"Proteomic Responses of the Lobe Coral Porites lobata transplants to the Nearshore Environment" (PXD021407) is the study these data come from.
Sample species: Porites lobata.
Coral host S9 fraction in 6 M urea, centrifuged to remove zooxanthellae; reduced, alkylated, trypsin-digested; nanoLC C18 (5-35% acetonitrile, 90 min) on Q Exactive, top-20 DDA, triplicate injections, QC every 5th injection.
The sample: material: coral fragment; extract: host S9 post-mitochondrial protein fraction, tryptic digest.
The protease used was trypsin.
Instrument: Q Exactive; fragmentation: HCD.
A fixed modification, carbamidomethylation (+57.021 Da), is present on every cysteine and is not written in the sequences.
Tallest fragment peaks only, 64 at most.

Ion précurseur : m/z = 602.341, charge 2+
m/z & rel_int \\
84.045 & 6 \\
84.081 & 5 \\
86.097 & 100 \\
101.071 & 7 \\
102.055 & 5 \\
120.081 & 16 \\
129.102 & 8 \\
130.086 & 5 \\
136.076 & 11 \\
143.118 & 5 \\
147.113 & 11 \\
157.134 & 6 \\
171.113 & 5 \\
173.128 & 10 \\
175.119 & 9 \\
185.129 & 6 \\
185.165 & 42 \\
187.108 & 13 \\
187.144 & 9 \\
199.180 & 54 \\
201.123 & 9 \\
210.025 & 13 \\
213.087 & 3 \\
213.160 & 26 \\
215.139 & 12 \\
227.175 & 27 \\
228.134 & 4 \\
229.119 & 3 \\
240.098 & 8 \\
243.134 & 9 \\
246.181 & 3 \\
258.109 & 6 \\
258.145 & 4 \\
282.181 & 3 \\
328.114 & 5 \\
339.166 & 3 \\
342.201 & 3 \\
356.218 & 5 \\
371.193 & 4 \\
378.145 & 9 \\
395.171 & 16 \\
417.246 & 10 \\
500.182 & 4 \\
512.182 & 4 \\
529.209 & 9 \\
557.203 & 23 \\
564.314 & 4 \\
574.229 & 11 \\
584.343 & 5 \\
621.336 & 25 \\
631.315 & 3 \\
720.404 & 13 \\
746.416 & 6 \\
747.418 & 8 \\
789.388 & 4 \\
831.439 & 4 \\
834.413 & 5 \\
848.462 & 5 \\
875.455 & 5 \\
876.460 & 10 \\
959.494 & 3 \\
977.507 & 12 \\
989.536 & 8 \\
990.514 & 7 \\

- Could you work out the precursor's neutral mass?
  A neutral mass of 1202.667 Da follows from (m/z − 1.00728) × 2.

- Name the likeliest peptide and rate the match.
  1. LLEQVGFGNVK	0.99

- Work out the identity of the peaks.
  86.097 (imm(L/I)), 199.180 (a2), 227.175 (b2), 621.336 (y6), 120.081 (imm(F)), 720.404 (y7), 977.507 (y9), 215.139 (internal LE-CO), 147.113 (y1), 417.246 (y4), 243.134 (internal LE), 240.098 (internal EQ-H2O), 129.102 (y1-H2O), 101.071 (imm(Q)), 258.109 (internal EQ), 84.045 (imm(E-H2O)), 356.218 (b3), 848.462 (y8), 84.081 (imm(K-NH3)), 130.086 (y1-NH3), 102.055 (imm(E)), 831.439 (y8-NH3), 371.193 (internal LEQ), 228.134 (internal QV), 564.314 (y5), 246.181 (y2), 959.494 (y9-H2O)